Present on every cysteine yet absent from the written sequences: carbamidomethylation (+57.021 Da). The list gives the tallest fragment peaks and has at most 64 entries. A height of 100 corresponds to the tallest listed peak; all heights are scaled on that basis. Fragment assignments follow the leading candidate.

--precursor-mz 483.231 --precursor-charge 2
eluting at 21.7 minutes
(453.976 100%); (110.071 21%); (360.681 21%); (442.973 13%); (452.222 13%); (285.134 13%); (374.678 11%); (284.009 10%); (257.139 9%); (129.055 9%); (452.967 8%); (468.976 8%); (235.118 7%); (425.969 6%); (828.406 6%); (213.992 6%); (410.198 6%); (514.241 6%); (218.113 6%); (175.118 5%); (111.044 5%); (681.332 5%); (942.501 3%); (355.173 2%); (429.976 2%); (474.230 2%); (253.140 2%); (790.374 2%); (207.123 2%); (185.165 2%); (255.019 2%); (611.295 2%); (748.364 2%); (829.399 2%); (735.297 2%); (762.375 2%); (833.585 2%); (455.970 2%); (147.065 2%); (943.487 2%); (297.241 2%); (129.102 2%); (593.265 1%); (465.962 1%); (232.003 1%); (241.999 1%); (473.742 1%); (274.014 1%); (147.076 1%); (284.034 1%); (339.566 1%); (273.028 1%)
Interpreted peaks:
ion	m/z
y1 +Q	147.076
y2 +A	218.113
y3 +H	355.173
y4 +P	452.222
y6 +TQ	681.332
y7 +F	828.406
b2 +HF	285.134
b4 +TQ	514.241
b5 +P	611.295
b6 +H	748.364
b6 2+	374.678
b7 2+ +A	410.198
a2	257.139
precursor-H2O 2+	474.230
immonium H	110.071
Peptide call: HFTQPHAQ
How sure: very likely
Alternative assignments: n/a
Mods: none
Molecular formula: C43H60N14O12
Matched intensity: 31%
Backbone bonds with an ion: 6 of 7
Precursor neutral mass: 964.447 Da
Residues the ladder does not order: T3-Q4

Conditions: Source species: Homo sapiens. Fragmented by HCD.